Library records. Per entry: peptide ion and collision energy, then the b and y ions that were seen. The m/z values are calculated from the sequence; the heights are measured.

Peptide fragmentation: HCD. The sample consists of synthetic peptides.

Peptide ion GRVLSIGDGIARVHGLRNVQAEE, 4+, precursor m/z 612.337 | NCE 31
148.0604 55 y1
214.1299 2 b2
257.1608 1 b5++
277.1030 6 y2
313.1983 1 b3
313.7029 1 b6++
342.2136 1 b7++
348.1401 4 y3
399.7271 1 b8++
426.2823 3 b4
428.2378 1 b9++
476.1987 1 y4
477.9442 1 b14+++
496.9513 2 b15+++
513.3143 21 b5
550.3008 1 y15+++
586.6797 2 b17+++
598.3489 1 b12++
607.6503 1 y17+++
624.6940 4 b18+++
626.3984 7 b6
647.8831 3 b13++
657.7168 14 b19+++
683.4199 4 b7
700.4030 81 b20+++
704.3762 1 y12++
716.4126 2 b14++
724.0820 96 b21+++
739.8948 6 y13++
744.9233 2 b15++
767.0963 100 b22+++
796.4368 2 y14++
798.4468 11 b8
824.9475 6 y15++
845.4112 1 y7
855.4683 4 b9
882.4610 3 y16++
910.9717 9 y17++
1015.5167 1 y9

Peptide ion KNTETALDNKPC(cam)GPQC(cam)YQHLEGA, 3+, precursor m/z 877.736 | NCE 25
243.1452 30 b2
389.2031 22 y4
473.2354 18 b4
526.2620 38 y5
574.2831 21 b5
645.3203 15 b6
686.8299 11 b12++
758.4043 24 b7
758.8190 100 y13++
817.3839 17 y7
822.8665 23 y14++
827.8963 18 b15++
873.4312 67 b8
879.8879 95 y15++
937.4014 13 y16++
987.4742 19 b9
993.9435 37 y17++
1029.4620 29 y18++
1053.4725 49 b18++
1079.9858 25 y19++
1115.5691 23 b10
1122.0021 34 b19++
1144.5072 19 y20++
1195.0310 31 y21++
1252.0525 67 y22++
1259.5474 18 y11

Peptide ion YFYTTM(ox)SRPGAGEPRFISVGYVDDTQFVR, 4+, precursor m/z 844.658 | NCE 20
175.1190 8 y1
274.1874 4 y2
311.1390 50 b2
421.2558 7 y3
474.2024 7 b3
490.2458 5 y8++
549.3143 4 y4
575.2500 4 b4
650.3621 9 y5
745.3615 7 b20+++
765.3890 16 y6
823.4147 10 y14++
832.7387 9 b22+++
851.7664 7 y23+++
880.4159 46 y7
900.7781 15 y24+++
909.4233 4 b24+++
934.4607 16 y25+++
943.1059 4 b25+++
968.1432 31 y26+++
979.4843 9 y8
1022.4977 100 y27+++
1039.4937 9 b18++
1066.4662 15 b8
1071.5205 10 y28+++
1117.5386 20 b20++
1155.5793 5 y21++
1199.0703 21 b21++
1199.5691 32 y10
1248.6045 4 b22++

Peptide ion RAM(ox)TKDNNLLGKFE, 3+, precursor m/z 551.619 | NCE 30
148.0604 45 y1
295.1288 83 y2
297.1683 2 y5++
302.6654 3 b5++
360.1789 23 b6++
375.1809 14 b3
417.2003 27 b7++
423.2238 14 y3
467.7533 4 y8++
474.2218 24 b8++
476.2286 22 b4
480.2453 72 y4
525.2667 6 y9++
530.7639 33 b9++
587.3058 25 b10++
589.3142 4 y10++
593.3293 100 y5
604.3235 18 b5
615.8166 11 b11++
639.8381 2 y11++
679.8641 60 b12++
706.4134 21 y6
713.3558 3 y12++
719.3505 15 b6
753.3983 13 b13++
820.4564 7 y7
833.3934 6 b7
934.4993 7 y8
947.4363 3 b8
1049.5262 3 y9
1060.5204 4 b9
1230.6260 2 b11